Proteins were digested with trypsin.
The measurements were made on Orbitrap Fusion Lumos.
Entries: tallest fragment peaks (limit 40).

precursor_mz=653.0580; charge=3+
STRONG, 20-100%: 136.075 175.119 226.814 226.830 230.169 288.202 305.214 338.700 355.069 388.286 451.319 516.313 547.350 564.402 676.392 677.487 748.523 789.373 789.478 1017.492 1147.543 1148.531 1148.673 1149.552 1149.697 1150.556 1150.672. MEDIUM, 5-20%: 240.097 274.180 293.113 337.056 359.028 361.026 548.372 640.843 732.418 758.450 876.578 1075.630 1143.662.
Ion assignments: 451.319 y1 +K(tmtpro), 564.402 y2 +L, 677.487 y3 +L, 748.523 y4 +A, 876.578 y5 +Q, 547.350 b2 +NK(tmtpro), 274.180 b2++, 676.392 b3 +E, 338.700 b3++, 789.478 b4 +L, 640.843 b8++, 1150.672 y7-H2O, 136.075 imm Y, 305.214 intact tag
Top hit: NK(tmtpro)ELYEQALLK(tmtpro)
ID confidence: near certain
Calculated mass: 1956.1541 Da
Mass error: -1.0 ppm
Intensity explained: 40%
Bond coverage: 8 of 10
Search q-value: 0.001
Protein match: Succinylglutamic semialdehyde dehydrogenase (astD, Q6MRF6)
Protein positions: 427-437
Protein's organism: Bdellovibrio bacteriovorus
Neutral mass: 1956.152 Da